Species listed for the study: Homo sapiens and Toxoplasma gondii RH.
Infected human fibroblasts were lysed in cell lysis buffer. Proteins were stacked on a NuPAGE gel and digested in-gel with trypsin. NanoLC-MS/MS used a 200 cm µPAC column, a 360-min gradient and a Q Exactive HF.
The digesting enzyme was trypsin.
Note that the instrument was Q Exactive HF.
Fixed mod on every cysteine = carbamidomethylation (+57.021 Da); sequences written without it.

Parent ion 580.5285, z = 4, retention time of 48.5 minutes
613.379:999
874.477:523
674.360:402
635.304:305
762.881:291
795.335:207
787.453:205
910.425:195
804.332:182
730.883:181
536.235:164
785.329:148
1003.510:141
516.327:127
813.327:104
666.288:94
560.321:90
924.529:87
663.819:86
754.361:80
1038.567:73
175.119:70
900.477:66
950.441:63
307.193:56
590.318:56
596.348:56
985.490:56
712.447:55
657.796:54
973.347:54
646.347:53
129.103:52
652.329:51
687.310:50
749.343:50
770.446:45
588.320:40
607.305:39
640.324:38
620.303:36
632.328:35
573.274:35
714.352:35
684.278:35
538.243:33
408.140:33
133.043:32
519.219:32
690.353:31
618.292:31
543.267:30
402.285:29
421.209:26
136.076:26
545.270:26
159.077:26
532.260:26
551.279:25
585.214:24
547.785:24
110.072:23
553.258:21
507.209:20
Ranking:
#1 KYEDVCPTSHNM(+15.99)EVPNVKR, probability 0.99
Mods: oxidation on M12; Molecular formula: C97H155N29O33S2; Precursor error: +2.8 ppm; Backbone bonds with an ion: 11 of 18; Neutral mass: 2318.085 Da; Residues whose order the peaks leave open: K1-E3, T8-N11, M12-E13, V17-K18
Matched peaks: H immonium = 110.07, C(cam) immonium = 133.04, Y immonium = 136.08, y1 = 175.12, y5^2 = 307.19, y3 = 402.29, YED internal = 408.14, b3 = 421.21, YEDV internal = 507.21, y4 = 516.33, b4 = 536.24, y5-NH3 = 596.35, a5 = 607.31, y5 = 613.38, b5 = 635.30, b11^2 = 666.29, PTSHNM(+15.99) internal = 684.28, y6 = 712.45, y12^2 = 714.35, y13-CH4SO^2 = 730.88, y13^2 = 762.88, b6 = 795.34, b13^2 = 804.33, y8-CH4SO = 924.53, y9-CH4SO = 1038.57